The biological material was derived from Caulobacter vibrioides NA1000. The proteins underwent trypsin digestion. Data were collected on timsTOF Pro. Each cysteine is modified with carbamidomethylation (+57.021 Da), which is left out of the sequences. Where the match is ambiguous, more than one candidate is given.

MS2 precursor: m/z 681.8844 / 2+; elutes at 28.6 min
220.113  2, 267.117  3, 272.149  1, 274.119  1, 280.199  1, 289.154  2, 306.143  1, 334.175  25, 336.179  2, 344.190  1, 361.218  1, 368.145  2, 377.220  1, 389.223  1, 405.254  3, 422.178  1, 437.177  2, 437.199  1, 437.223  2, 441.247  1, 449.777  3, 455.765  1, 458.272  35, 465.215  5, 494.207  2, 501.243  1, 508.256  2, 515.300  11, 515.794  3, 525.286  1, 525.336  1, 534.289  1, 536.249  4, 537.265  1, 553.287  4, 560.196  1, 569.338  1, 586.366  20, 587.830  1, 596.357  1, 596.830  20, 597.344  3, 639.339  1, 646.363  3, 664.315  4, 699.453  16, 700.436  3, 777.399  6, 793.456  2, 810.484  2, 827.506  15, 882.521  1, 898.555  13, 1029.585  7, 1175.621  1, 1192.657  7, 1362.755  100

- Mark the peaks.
  1362.755 p | 458.272 y_4 | 334.175 b_3 | 586.366 y_5 | 596.830 y_10^2 | 699.453 y_6 | 827.506 y_7 | 898.555 y_8 | 515.300 y_9^2 | 1192.657 y_10 | 1029.585 y_9 | 777.399 b_7 | 465.215 b_4 | 536.249 b_5 | 664.315 b_6 | 449.777 y_8^2 | 646.363 y_11^2 | 405.254 y_7-H2O^2 | 508.256 a_5 | 494.207 int(YMAQ) | 810.484 y_7-NH3 | 437.223 a_4 | 361.218 y_3 | 441.247 y_4-NH3 | 569.338 y_5-NH3 | 587.830 y_10-H2O^2 | 1175.621 y_10-NH3 | 344.190 y_3-NH3

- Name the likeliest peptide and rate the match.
  AVYMAQLKPVSR (almost certain, 99%)

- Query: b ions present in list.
  b3, b4, b5, b6 and b7.

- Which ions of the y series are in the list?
  y3, y4, y5, y6, y7, y8, y9, y10 and y11.